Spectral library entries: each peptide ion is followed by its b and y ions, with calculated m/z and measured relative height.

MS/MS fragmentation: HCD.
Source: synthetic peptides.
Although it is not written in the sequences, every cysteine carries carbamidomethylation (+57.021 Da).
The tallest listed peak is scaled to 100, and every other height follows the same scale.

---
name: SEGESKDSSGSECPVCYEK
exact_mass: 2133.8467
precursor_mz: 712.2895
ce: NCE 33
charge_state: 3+
mass: [147.113,217.082,274.103,276.155,398.189,403.146,439.219,478.204,490.178,526.212,586.242,590.734,599.249,618.273,698.318,733.300,795.371,820.332,823.345,866.861,907.364,955.401,959.893,964.385,1051.417,1084.444,1171.476,1180.460,1228.497,1315.529,1340.491,1402.561,1517.588]
rel_int: [8,41,12,8,18,4,16,9,2,2,2,2,45,2,14,5,100,4,3,5,3,25,10,12,6,5,3,9,5,3,2,4,4]
assignment: ["y1","b2","b3","y2","y6^2","b4","y3","y7^2","b5","b11^2","y9^2","b12^2","y4","b6","y5","b7","y6","b8","y14^2","y15^2","b9","y7","y17^2","b10","b11","y8","y9","b12","y10","y11","b13","y12","y13"]

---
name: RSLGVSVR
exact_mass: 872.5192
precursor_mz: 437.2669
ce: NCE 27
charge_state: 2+
mass: [175.119,244.140,257.161,274.187,300.677,357.224,361.219,414.246,460.288,513.314,517.309,600.346,630.393,699.415,717.425]
rel_int: [100,4,16,5,5,3,5,7,4,28,18,48,21,65,66]
assignment: ["y1","b2","b5^2","y2","b6^2","b3","y3","b4","y4","b5","y5","b6","y6","b7","y7"]

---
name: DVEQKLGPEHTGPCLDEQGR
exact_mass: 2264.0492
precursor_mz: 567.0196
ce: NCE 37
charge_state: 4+
mass: [175.119,215.103,232.140,344.145,360.199,472.204,487.722,489.242,499.225,567.283,600.299,604.269,635.286,646.318,678.646,694.844,713.383,717.353,748.333,770.404,774.859,776.844,833.386,877.383,888.915,897.434,974.436,1031.458,1132.505,1234.606,1269.564]
rel_int: [10,32,22,10,43,10,7,73,4,14,4,100,11,10,4,4,6,33,5,4,5,18,8,8,4,6,13,21,14,2,3]
assignment: ["y1","b2","y2","b3","y3","b4","y8^2","y4","y13^3","b10^2","b5","y5","y11^2","b12^2","b18^3","b13^2","b6","y6","y13^2","b7","b14^2","y14^2","y15^2","y7","b16^2","y16^2","y8","y9","y10","b11","y11"]

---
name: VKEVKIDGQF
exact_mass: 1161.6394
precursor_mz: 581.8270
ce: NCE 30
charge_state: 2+
mass: [166.086,228.171,294.145,351.166,357.213,456.282,466.193,499.287,532.293,579.277,584.377,697.461,707.372,806.441,812.488,869.509,935.483,997.568,1063.578]
rel_int: [39,38,4,3,29,13,2,19,62,7,3,8,22,26,10,4,100,18,4]
assignment: ["y1","b2","y2","y3","b3","b4","y4","b9^2","y9^2","y5","b5","b6","y6","y7","b7","b8","y8","b9","y9"]

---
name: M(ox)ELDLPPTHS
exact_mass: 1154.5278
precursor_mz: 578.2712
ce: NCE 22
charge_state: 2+
mass: [243.109,277.085,390.169,441.209,505.196,525.750,538.262,618.280,651.346,715.333,766.373,879.457,913.434,1008.500]
rel_int: [3,25,24,8,28,6,100,39,18,3,32,26,1,3]
assignment: ["y2","b2","b3","y4","b4","b9^2","y5","b5","y6","b6","y7","y8","b8","y9"]

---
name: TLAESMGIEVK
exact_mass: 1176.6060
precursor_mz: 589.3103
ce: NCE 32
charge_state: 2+
mass: [147.113,215.139,246.181,286.176,375.224,415.219,488.308,545.329,676.370,690.313,763.402,892.444,963.482,1076.566]
rel_int: [19,71,10,14,13,3,3,14,12,1,36,27,100,3]
assignment: ["y1","b2","y2","b3","y3","b4","y4","y5","y6","b7","y7","y8","y9","y10"]

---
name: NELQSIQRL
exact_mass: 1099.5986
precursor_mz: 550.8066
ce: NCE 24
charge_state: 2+
mass: [132.102,244.093,288.203,357.177,372.722,416.262,429.264,493.785,529.346,572.267,616.378,685.352,744.436,813.410,857.520,986.563]
rel_int: [1,85,18,54,3,31,16,4,18,6,83,3,100,3,87,1]
assignment: ["y1","b2","y2","b3","y6^2","y3","y7^2","y8^2","y4","b5","y5","b6","y6","b7","y7","y8"]

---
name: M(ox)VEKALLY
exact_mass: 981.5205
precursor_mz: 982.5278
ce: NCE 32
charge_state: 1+
mass: [182.081,247.111,295.165,376.154,504.249,575.286,607.381,688.370,736.424,801.454]
rel_int: [3,87,6,100,37,98,27,84,14,28]
assignment: ["y1","b2","y2","b3","b4","b5","y5","b6","y6","b7"]

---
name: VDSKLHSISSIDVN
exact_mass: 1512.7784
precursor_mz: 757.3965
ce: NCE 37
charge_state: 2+
mass: [133.061,215.103,232.129,302.135,347.156,384.206,430.230,440.748,484.264,527.780,543.314,641.836,680.373,767.405,880.489,967.521,1054.553,1167.637,1282.664]
rel_int: [100,65,26,3,3,11,7,6,10,15,21,23,27,20,24,9,13,7,27]
assignment: ["y1","b2","y2","b3","y3","b7^2","b4","b8^2","b9^2","b10^2","b5","b12^2","b6","b7","b8","b9","b10","b11","b12"]

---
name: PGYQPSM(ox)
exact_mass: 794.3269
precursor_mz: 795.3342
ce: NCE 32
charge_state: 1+
mass: [155.081,166.053,253.085,318.145,350.138,446.203,478.197,543.256,630.288]
rel_int: [23,13,28,51,93,100,6,6,5]
assignment: ["b2","y1","y2","b3","y3","b4","y4","b5","b6"]

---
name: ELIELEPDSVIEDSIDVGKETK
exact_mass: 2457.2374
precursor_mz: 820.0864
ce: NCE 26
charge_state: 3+
mass: [147.113,243.134,248.160,356.218,485.261,562.320,598.345,661.388,667.346,727.387,760.396,776.415,866.436,930.957,976.531,987.499,1052.021,1091.558,1108.563,1220.600,1333.685]
rel_int: [4,52,3,12,19,6,5,8,3,3,5,7,100,34,6,40,35,8,15,8,7]
assignment: ["y1","b2","y2","b3","b4","y5","b5","y6","y12^2","b6","y14^2","y7","y16^2","y17^2","y9","y18^2","y19^2","y10","y20^2","y11","y12"]

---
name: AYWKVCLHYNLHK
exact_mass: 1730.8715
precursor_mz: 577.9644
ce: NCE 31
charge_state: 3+
mass: [147.113,235.108,284.172,397.256,406.214,421.187,462.756,511.299,529.766,542.771,549.282,592.306,611.297,648.350,656.353,668.319,674.362,724.861,749.393,793.390,808.381,811.421,830.924,921.465,924.505,1084.536,1183.604,1335.630,1448.714]
rel_int: [49,30,20,3,10,10,4,15,10,18,6,59,2,14,80,14,30,9,100,12,7,20,8,5,10,15,16,2,3]
assignment: ["y1","b2","y2","y3","y6^2","b3","y7^2","y4","b8^2","y8^2","b4","y9^2","b9^2","b5","y10^2","b10^2","y5","b11^2","y11^2","b12^2","b6","y6","y12^2","b7","y7","y8","y9","b10","b11"]

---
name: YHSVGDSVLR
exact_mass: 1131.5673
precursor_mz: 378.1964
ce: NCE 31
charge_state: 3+
mass: [175.119,194.139,237.655,288.203,301.130,373.659,387.271,388.162,474.303,487.230,544.251,589.330,646.352,659.278,746.310]
rel_int: [32,2,1,100,37,1,26,14,25,3,7,4,2,5,4]
assignment: ["y1","y3^2","y4^2","y2","b2","b7^2","y3","b3","y4","b4","b5","y5","y6","b6","b7"]

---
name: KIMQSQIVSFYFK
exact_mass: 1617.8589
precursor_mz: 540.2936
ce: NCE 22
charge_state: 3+
mass: [147.113,242.186,251.146,294.181,294.662,346.176,358.692,373.227,395.710,415.234,452.252,457.245,464.768,501.285,508.284,516.282,559.798,588.317,604.313,689.347,691.345,716.376,790.413,829.460,903.497,928.528]
rel_int: [2,3,2,7,3,7,19,6,19,15,5,9,6,10,4,1,2,7,17,2,100,70,80,45,27,3]
assignment: ["y1","b2","b4^2","y2","b5^2","y5^2","b6^2","b3","y6^2","b7^2","y7^2","y3","b8^2","b4","b9^2","y8^2","y9^2","b5","y4","y11^2","y5","b6","y6","b7","y7","b8"]